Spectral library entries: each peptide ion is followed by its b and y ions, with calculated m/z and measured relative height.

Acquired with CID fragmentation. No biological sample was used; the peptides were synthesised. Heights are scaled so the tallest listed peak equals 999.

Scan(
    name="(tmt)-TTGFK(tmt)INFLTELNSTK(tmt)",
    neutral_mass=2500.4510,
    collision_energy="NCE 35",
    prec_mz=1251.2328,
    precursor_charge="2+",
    mz=np.array([376.276, 432.266, 477.323, 489.287, 564.355, 636.355, 641.366, 678.398, 684.408, 698.388, 740.950, 791.482, 855.995, 912.537, 920.525, 933.559, 969.559, 993.613, 1007.093, 1013.075, 1021.573, 1035.604, 1063.599, 1086.127, 1106.697, 1134.657, 1220.740, 1281.725, 1367.809, 1395.768, 1480.893, 1508.852, 1581.940, 1710.983, 1824.067, 1866.110, 1938.110]),
    abundance=np.array([244, 81, 163, 58, 349, 58, 23, 418, 81, 12, 93, 651, 209, 93, 337, 128, 163, 837, 81, 70, 732, 418, 81, 569, 732, 476, 999, 314, 558, 895, 604, 523, 360, 581, 430, 151, 418]),
    label=["y1", "b2", "y2", "b3", "y3", "b4", "y9++", "y4", "b8++", "y10++", "b9++", "y5", "b11++", "b12++", "y6", "y12++", "b13++", "b5", "y13++", "b14++", "y7", "y14++", "b15++", "y15++", "b6", "y8", "b7", "y9", "b8", "y10", "b9", "y11", "b10", "b11", "b12", "y12", "b13"]
)

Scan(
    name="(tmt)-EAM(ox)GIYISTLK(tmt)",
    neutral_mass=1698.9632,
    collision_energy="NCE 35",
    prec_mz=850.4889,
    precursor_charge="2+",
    mz=np.array([359.213, 376.276, 430.250, 489.360, 577.285, 590.407, 634.307, 635.868, 677.440, 747.391, 790.524, 910.454, 953.587, 1023.538, 1066.671, 1110.570, 1123.692, 1211.618, 1270.728, 1324.702, 1341.765]),
    abundance=np.array([350, 719, 350, 280, 200, 270, 120, 60, 869, 579, 470, 330, 999, 420, 110, 100, 350, 100, 110, 170, 150]),
    label=["b1", "y1", "b2", "y2", "b3", "y3", "b4", "y9++", "y4", "b5", "y5", "b6", "y6", "b7", "y7", "b8", "y8", "b9", "y9", "b10", "y10"]
)

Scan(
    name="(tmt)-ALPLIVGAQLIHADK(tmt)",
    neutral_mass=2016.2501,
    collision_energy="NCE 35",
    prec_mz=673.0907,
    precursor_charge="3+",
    mz=np.array([301.207, 350.203, 376.276, 406.745, 414.291, 463.287, 491.303, 511.344, 527.316, 562.340, 591.346, 624.428, 640.880, 697.422, 699.399, 728.466, 737.512, 763.985, 802.490, 812.483, 821.498, 836.581, 859.032, 893.602, 925.567, 964.639, 1053.625, 1092.698, 1124.662, 1205.782, 1318.866]),
    abundance=np.array([92, 351, 684, 148, 19, 111, 555, 19, 74, 759, 55, 111, 111, 19, 999, 426, 74, 481, 37, 407, 278, 185, 19, 185, 148, 259, 55, 74, 55, 111, 166]),
    label=["b1", "y4++", "y1", "y5++", "b2", "y6++", "y2", "b3", "y7++", "y3", "y9++", "b4", "y10++", "y11++", "y4", "b12++", "b5", "b13++", "y13++", "y5", "b14++", "b6", "y14++", "b7", "y6", "b8", "y7", "b9", "y8", "b10", "b11"]
)

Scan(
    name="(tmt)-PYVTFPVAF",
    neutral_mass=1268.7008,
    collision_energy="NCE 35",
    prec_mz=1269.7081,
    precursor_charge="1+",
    mz=np.array([490.286, 589.355, 690.402, 837.471, 934.524, 1033.592, 1104.629]),
    abundance=np.array([170, 320, 450, 999, 70, 370, 549]),
    label=["b2", "b3", "b4", "b5", "b6", "b7", "b8"]
)

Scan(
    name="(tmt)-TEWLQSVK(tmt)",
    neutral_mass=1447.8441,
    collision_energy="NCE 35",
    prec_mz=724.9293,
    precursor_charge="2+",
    mz=np.array([331.218, 376.276, 460.260, 475.344, 495.303, 559.824, 562.376, 646.340, 690.435, 759.424, 803.519, 887.482, 974.514, 989.598, 1073.583, 1118.641]),
    abundance=np.array([320, 639, 999, 270, 20, 20, 929, 729, 599, 579, 559, 669, 300, 969, 230, 430]),
    label=["b1", "y1", "b2", "y2", "y6++", "y7++", "y3", "b3", "y4", "b4", "y5", "b5", "b6", "y6", "b7", "y7"]
)

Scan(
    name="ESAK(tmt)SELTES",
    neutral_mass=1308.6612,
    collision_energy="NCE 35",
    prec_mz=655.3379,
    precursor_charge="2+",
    mz=np.array([217.082, 235.092, 336.140, 431.229, 449.224, 487.771, 511.782, 538.295, 547.301, 578.267, 590.817, 602.817, 645.377, 665.299, 732.409, 861.452, 974.536, 1022.557, 1075.583]),
    abundance=np.array([70, 40, 130, 50, 80, 60, 40, 200, 60, 80, 60, 999, 250, 20, 50, 180, 410, 20, 160]),
    label=["b2", "y2", "y3", "b6++", "y4", "b7++", "y7++", "b8++", "y8++", "y5", "y9++", "b9++", "b4", "y6", "b5", "b6", "b7", "y7", "b8"]
)

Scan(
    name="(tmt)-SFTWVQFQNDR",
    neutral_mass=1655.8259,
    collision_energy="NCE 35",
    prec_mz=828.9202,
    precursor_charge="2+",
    mz=np.array([290.146, 317.202, 340.162, 404.189, 453.725, 464.271, 532.247, 546.765, 565.318, 670.823, 679.316, 751.398, 807.374, 850.466, 906.443, 978.525, 1092.522, 1125.593, 1193.570, 1253.652, 1340.638, 1367.695, 1482.721]),
    abundance=np.array([40, 310, 20, 90, 30, 400, 130, 20, 699, 10, 490, 969, 749, 949, 769, 999, 819, 420, 699, 260, 519, 80, 909]),
    label=["y2", "b1", "y5++", "y3", "y7++", "b2", "y4", "y8++", "b3", "y10++", "y5", "b4", "y6", "b5", "y7", "b6", "y8", "b7", "y9", "b8", "y10", "b9", "b10"]
)

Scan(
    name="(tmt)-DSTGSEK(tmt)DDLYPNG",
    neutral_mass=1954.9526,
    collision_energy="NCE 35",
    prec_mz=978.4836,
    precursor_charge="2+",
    mz=np.array([287.135, 345.197, 450.198, 533.277, 582.319, 590.298, 639.833, 683.838, 697.346, 753.888, 806.373, 835.420, 883.946, 940.968, 1150.594, 1278.658, 1279.637, 1393.685, 1423.690, 1506.769, 1611.770, 1669.832]),
    abundance=np.array([20, 40, 10, 10, 20, 10, 250, 10, 649, 270, 90, 999, 50, 140, 30, 30, 20, 40, 10, 30, 20, 80]),
    label=["y3", "b1", "y4", "b3", "b7++", "b4", "b8++", "y10++", "b9++", "b10++", "b6", "b11++", "b12++", "b13++", "y8", "b8", "y9", "b9", "y11", "b10", "y13", "b11"]
)

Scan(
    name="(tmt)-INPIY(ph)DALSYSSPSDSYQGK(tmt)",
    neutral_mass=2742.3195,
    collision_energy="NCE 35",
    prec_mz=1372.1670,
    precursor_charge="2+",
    mz=np.array([433.297, 457.297, 554.350, 561.356, 642.817, 667.434, 724.419, 811.451, 824.407, 910.464, 917.439, 926.478, 1013.510, 1025.491, 1038.954, 1095.496, 1096.528, 1110.563, 1144.022, 1197.595, 1201.044, 1209.612, 1284.627, 1296.644, 1447.690, 1459.707, 1534.722, 1546.739, 1633.771, 1647.806, 1718.844, 1730.824, 1817.856, 1833.870, 1932.883]),
    abundance=np.array([80, 250, 40, 150, 60, 80, 80, 889, 10, 200, 80, 150, 250, 819, 60, 60, 320, 999, 90, 579, 90, 849, 849, 300, 390, 150, 579, 140, 90, 190, 639, 30, 40, 110, 290]),
    label=["y2", "b2", "b3", "y3", "y10++", "b4", "y4", "y5", "y13++", "b5", "y15++", "y6", "y7", "b6", "y16++", "y17++", "b7", "y8", "y18++", "y9", "y19++", "b8", "y10", "b9", "y11", "b10", "y12", "b11", "b12", "y13", "y14", "b13", "b14", "y15", "b15"]
)

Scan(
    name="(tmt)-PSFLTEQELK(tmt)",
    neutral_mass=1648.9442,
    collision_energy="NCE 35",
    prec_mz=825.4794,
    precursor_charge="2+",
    mz=np.array([376.276, 414.255, 488.779, 489.360, 561.323, 618.402, 662.372, 674.407, 746.461, 775.455, 875.504, 904.498, 976.551, 1032.556, 1089.635, 1161.599, 1236.704, 1274.683, 1323.736]),
    abundance=np.array([559, 290, 40, 709, 529, 270, 10, 649, 789, 370, 360, 609, 999, 330, 639, 879, 300, 609, 130]),
    label=["y1", "b2", "y6++", "y2", "b3", "y3", "y9++", "b4", "y4", "b5", "y5", "b6", "y6", "b7", "y7", "b8", "y8", "b9", "y9"]
)

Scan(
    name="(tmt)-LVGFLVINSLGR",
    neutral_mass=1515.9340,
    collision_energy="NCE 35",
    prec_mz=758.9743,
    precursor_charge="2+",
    mz=np.array([232.140, 343.254, 345.224, 432.257, 442.323, 499.344, 509.806, 546.299, 587.851, 646.413, 659.383, 858.565, 871.536, 971.649, 1018.604, 1075.626, 1085.692, 1172.724, 1174.694, 1285.808, 1342.830]),
    abundance=np.array([10, 659, 30, 90, 460, 270, 10, 130, 40, 609, 250, 569, 290, 280, 210, 999, 110, 80, 929, 20, 90]),
    label=["y2", "b1", "y3", "y4", "b2", "b3", "y9++", "y5", "y11++", "b4", "y6", "b6", "y8", "b7", "y9", "y10", "b8", "b9", "y11", "b10", "b11"]
)

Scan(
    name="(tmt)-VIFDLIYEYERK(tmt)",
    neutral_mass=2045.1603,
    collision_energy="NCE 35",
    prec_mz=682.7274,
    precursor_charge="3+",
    mz=np.array([266.692, 329.239, 331.213, 376.276, 412.745, 442.323, 477.266, 532.377, 558.798, 589.391, 615.340, 661.419, 671.882, 704.418, 729.396, 802.930, 817.502, 824.483, 835.953, 859.472, 930.586, 953.525, 1093.650, 1116.589, 1222.692, 1229.673, 1514.798]),
    abundance=np.array([140, 190, 10, 280, 310, 150, 20, 60, 90, 50, 70, 90, 999, 649, 90, 310, 310, 50, 140, 819, 280, 40, 50, 70, 80, 20, 30]),
    label=["y2++", "b1", "y3++", "y1", "y4++", "b2", "y5++", "y2", "y6++", "b3", "y7++", "y3", "y8++", "b4", "y9++", "y10++", "b5", "y4", "b11++", "y11++", "b6", "y5", "b7", "y6", "b8", "y7", "b10"]
)